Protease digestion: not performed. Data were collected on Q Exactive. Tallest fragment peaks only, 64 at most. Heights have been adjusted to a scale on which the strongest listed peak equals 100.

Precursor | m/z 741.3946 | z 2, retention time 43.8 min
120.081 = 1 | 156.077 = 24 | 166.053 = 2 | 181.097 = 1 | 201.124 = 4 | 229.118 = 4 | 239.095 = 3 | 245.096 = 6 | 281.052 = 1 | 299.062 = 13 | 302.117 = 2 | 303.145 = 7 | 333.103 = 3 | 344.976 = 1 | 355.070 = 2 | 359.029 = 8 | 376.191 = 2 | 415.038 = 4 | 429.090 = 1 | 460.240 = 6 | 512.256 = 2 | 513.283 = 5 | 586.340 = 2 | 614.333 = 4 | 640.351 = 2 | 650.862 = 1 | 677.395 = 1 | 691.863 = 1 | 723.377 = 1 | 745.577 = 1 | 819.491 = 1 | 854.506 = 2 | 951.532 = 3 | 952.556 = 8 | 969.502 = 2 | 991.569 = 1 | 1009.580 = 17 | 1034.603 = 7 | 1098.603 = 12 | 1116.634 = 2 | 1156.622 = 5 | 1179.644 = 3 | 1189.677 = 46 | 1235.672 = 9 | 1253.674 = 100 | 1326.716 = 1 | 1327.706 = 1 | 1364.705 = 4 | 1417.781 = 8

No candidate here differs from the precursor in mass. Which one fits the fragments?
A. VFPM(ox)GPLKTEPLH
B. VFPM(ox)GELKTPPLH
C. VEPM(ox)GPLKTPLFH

The answer is C. Matched fragment ions of the b and y series: 4 for A, 4 for B and 13 for C.

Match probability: 99%
Assignments: 156.077 = y_1, 303.145 = y_2, 513.283 = y_4, 614.333 = y_5, 952.556 = y_8, 1009.580 = y_9, 1156.622 = y_10, 1253.674 = y_11, 691.863 = y_12++, 229.118 = b_2, 969.502 = b_9, 1179.644 = b_11, 1326.716 = b_12, 991.569 = y_9-H2O, 1189.677 = y_11-CH4SO, 1235.672 = y_11-H2O, 1364.705 = y_12-H2O, 201.124 = a_2, 245.096 = PM(ox) internal, 302.117 = PM(ox)G internal, 512.256 = PM(ox)GPL internal, 640.351 = PM(ox)GPLK internal, 120.081 = F immonium